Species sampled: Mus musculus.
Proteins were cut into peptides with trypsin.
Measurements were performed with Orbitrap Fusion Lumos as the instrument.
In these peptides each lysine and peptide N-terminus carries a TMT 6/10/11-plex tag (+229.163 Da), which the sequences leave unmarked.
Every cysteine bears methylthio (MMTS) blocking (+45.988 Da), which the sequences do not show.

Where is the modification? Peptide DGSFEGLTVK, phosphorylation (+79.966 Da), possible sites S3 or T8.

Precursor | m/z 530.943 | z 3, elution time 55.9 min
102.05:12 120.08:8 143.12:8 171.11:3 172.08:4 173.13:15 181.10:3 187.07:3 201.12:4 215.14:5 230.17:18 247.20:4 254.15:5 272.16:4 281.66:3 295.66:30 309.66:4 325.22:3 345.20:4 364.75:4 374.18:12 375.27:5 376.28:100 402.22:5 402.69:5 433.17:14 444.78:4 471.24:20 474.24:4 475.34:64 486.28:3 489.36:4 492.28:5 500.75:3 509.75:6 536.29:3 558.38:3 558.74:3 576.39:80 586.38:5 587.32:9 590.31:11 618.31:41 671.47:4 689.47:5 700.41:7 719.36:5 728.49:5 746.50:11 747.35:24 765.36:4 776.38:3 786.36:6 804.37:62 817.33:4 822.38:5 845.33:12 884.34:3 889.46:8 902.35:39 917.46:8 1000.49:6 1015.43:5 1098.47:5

The modification must be on S3, not on T8, to fit y(3) at 576.39, b(5) at 845.33 and b(6) at 902.35. Modified at S3: DGS(ph)FEGLTVK.

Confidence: 0.99
Fragment matches: {"Imm-E": 102.05, "Imm-F": 120.08, "int(GL-CO)": 143.12, "int(GL)": 171.11, "int(TV-CO)": 173.13, "int(EG)": 187.07, "int(TV)": 201.12, "int(LT)": 215.14, "intact tag": 230.17, "int(GLT-H2O)": 254.15, "int(GLT)": 272.16, "b(1)": 345.20, "y(5)-H2O++": 364.75, "y(1)": 376.28, "b(2)": 402.22, "b(3)-H3PO4": 471.24, "y(2)": 475.34, "y(3)-H2O": 558.38, "y(3)": 576.39, "b(4)-H3PO4": 618.31, "y(4)-H2O": 671.47, "y(4)": 689.47, "y(5)-H2O": 728.49, "y(5)": 746.50, "b(5)-H3PO4": 747.35, "b(6)-H3PO4": 804.37, "a(5)": 817.33, "b(5)": 845.33, "b(6)-H2O": 884.34, "b(6)": 902.35, "b(7)-H3PO4": 917.46, "b(7)": 1015.43, "b(8)-H2O": 1098.47}